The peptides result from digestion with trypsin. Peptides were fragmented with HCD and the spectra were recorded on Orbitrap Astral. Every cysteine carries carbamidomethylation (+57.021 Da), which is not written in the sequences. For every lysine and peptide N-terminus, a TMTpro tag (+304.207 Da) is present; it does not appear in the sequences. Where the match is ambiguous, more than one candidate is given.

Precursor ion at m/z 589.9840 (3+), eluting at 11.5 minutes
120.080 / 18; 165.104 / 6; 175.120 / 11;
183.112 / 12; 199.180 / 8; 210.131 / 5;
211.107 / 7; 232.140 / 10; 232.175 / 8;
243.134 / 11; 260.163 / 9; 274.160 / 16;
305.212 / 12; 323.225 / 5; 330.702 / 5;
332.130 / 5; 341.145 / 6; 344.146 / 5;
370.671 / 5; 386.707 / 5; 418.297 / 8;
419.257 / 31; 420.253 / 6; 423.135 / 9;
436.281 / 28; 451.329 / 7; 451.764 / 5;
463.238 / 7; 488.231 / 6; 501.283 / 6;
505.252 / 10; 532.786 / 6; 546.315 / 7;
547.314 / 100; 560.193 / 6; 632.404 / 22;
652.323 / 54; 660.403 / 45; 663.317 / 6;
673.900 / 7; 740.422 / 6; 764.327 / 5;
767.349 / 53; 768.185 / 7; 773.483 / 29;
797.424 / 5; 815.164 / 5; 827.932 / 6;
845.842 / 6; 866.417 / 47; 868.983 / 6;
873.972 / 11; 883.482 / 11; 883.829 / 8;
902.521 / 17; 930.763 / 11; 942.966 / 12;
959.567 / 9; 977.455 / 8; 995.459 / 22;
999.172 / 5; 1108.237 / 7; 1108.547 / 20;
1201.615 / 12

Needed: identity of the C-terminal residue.
Arginine, symbol R.

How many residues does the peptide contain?
12 residues.

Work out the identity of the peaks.
120.08 → F immonium
175.12 → y1+
232.14 → y2+
243.13 → int. LE
305.21 → cleaved tag
344.15 → int. EVD
419.26 → b1+
423.14 → int. DFC
488.23 → y4-NH3+
505.25 → y4+
547.31 → b2+
632.40 → a3+
652.32 → y5+
660.40 → b3+
767.35 → y6+
773.48 → b4+
866.42 → y7+
902.52 → b5+
977.46 → y8-H2O+
995.46 → y8+
1108.55 → y9+

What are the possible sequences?
NQLLEVDFCIGR (0.99)

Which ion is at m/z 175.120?
The ion y1+ accounts for m/z 175.120: the last residue (R), charge 1+.

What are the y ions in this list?
y1, y2, y4, y5, y6, y7, y8 and y9.

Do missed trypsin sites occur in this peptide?
No missed cleavages.

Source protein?
COP9 signalosome complex subunit 7b (COPS7B, Q9H9Q2), residues 149 to 160.